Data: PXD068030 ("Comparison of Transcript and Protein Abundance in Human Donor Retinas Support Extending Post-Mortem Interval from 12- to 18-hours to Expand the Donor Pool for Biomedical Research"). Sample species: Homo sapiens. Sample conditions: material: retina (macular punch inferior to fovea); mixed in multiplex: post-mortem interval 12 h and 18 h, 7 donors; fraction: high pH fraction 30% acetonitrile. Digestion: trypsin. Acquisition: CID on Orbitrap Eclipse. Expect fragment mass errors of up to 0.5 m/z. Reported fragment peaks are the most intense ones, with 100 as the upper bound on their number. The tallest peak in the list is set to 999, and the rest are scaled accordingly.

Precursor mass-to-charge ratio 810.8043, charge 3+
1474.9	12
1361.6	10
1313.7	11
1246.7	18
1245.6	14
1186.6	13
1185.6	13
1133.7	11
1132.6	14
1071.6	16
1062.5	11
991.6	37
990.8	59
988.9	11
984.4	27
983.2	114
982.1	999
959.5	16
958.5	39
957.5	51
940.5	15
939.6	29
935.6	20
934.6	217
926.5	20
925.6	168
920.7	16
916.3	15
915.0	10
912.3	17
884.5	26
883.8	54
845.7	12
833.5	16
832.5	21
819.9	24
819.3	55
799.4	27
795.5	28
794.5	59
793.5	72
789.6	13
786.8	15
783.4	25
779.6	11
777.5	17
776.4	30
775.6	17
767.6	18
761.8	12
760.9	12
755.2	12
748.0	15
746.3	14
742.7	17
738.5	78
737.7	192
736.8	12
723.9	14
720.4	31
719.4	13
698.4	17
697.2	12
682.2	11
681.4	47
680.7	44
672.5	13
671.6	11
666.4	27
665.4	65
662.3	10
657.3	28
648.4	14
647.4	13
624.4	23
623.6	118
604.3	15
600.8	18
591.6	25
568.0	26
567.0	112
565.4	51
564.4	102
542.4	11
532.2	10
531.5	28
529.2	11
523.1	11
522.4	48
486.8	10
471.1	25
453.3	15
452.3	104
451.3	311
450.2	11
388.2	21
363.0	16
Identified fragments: 451.3 [y_1 +K(+304.21)], 564.4 [y_2 +L], 665.4 [y_3 +T], 957.5 [y_5 +YE], 832.5 [b_5], 531.5 [b_8^2+ +GTA], 567.0 [b_9^2+ +A], 623.6 [b_10^2+ +L], 737.7 [b_12^2+ +DI], 776.4 [y_4-18], 939.6 [y_5-18], 522.4 [b_8-18^2+], 452.3 [y_1 isotope], 666.4 [y_3 isotope], 777.5 [y_4-18 isotope], 940.5 [y_5-18 isotope], 958.5 [y_5 isotope]
Proposed sequence: (+304.21)-SDVLLGTAALDIYETLK(+304.21)
Confidence: good
Elemental formula: C98[13C]14H186N20[15N]4O34
Error: -0.2 ppm
Intensity explained: 30%
Protein match: E3 ubiquitin-protein ligase Itchy homolog (ITCH, Q96J02)
Location: 91-107
Taxon: Homo sapiens
Observed mass: 2429.391 Da
Order taken from the database: S1-L5, G6-A8, D11-I12, Y13-E14